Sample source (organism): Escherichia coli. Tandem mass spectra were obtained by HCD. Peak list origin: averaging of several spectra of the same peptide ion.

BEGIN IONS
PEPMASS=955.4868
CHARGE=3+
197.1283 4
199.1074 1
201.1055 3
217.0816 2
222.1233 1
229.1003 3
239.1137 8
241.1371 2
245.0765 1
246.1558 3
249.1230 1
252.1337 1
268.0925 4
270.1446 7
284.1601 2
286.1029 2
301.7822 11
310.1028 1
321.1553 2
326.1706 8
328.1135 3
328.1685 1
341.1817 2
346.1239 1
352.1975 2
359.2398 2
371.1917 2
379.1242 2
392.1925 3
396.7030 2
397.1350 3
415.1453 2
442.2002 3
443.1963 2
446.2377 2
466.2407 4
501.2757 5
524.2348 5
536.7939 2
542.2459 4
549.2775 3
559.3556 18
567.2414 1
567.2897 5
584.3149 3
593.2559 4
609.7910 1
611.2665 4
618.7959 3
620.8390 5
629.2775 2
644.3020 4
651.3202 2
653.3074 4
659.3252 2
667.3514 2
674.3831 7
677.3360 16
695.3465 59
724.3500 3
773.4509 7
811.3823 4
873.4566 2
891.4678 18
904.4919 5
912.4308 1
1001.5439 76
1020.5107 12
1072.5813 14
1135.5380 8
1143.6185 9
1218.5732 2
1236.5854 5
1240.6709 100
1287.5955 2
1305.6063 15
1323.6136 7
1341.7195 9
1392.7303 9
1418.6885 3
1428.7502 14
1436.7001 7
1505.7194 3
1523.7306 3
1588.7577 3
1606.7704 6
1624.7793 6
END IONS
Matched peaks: [(246.1558, "y2"), (359.2398, "y3"), (559.3556, "y5"), (674.3831, "y6"), (773.4509, "y7"), (904.4919, "y8"), (1001.5439, "y9"), (501.2757, "y9++"), (1072.5813, "y10"), (536.7939, "y10++"), (1143.6185, "y11"), (1240.6709, "y12"), (620.8390, "y12++"), (1341.7195, "y13"), (1428.7502, "y14"), (239.1137, "b2"), (352.1975, "b3"), (466.2407, "b4"), (567.2897, "b5"), (695.3465, "b6"), (396.7030, "b7++"), (891.4678, "b8"), (446.2377, "b8++"), (1020.5107, "b9"), (1135.5380, "b10"), (1236.5854, "b11"), (618.7959, "b11++"), (1323.6136, "b12"), (1436.7001, "b13"), (1523.7306, "b14"), (1624.7793, "b15"), (549.2775, "b5-H2O"), (677.3360, "b6-H2O"), (873.4566, "b8-H2O"), (1218.5732, "b11-H2O"), (609.7910, "b11-H2O++"), (1305.6063, "b12-H2O"), (653.3074, "b12-H2O++"), (1418.6885, "b13-H2O"), (1505.7194, "b14-H2O"), (1606.7704, "b15-H2O"), (667.3514, "a6"), (197.1283, "int(PV)"), (199.1074, "int(TP)"), (201.1055, "int(PM-CO)"), (217.0816, "int(DT)"), (229.1003, "int(PM)"), (245.0765, "int(ED)"), (252.1337, "int(TPA-H2O)"), (270.1446, "int(TPA)"), (326.1706, "int(PVE)"), (328.1135, "int(EDT-H2O)"), (328.1685, "int(PMV)"), (341.1817, "int(TPAA)"), (346.1239, "int(EDT)"), (443.1963, "int(PMVD)"), (542.2459, "int(PVEDT)"), (629.2775, "int(PVEDTS)")]
Interpretation: HTLNTQPVEDTSLSTPAAPMVDSLIAR (prob. 99%)
Monoisotopic mass: 2863.4386 Da
Protein match: Protein SopB (sopB, P62558)
Protein's organism: Escherichia coli